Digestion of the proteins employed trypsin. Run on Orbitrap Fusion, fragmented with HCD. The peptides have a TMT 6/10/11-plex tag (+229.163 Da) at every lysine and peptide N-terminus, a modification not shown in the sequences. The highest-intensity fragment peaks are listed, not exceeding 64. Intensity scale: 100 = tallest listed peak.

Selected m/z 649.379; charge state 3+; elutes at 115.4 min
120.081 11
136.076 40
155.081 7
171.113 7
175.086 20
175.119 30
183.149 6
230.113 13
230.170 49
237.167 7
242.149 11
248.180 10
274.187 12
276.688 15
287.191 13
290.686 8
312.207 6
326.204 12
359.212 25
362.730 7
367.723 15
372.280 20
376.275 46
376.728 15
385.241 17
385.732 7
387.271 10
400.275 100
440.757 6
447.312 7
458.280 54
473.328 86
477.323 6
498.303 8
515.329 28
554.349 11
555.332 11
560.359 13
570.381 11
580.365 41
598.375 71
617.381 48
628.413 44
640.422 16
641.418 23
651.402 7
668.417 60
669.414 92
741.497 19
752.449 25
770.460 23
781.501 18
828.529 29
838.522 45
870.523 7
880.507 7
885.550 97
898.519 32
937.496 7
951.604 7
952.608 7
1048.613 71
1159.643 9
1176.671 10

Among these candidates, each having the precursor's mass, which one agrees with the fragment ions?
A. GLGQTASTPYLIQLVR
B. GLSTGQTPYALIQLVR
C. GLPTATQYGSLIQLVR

Answer C: GLPTATQYGSLIQLVR.

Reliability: 0.99
Annotated peaks:
  136.076 Y immonium
  175.119 y1
  230.113 int TQ
  230.170 intact tag
  242.149 int IQ
  274.187 y2
  287.191 b1
  372.280 a2
  387.271 y3
  400.275 b2
  498.303 y4-NH3
  515.329 y4
  570.381 a4
  580.365 b4-H2O
  598.375 b4
  628.413 y5
  641.418 a5
  651.402 b5-H2O
  669.414 b5
  741.497 y6
  752.449 b6-H2O
  770.460 b6
  828.529 y7
  870.523 a7
  880.507 b7-H2O
  885.550 y8
  898.519 b7
  1048.613 y9
  1159.643 y10-NH3
  1176.671 y10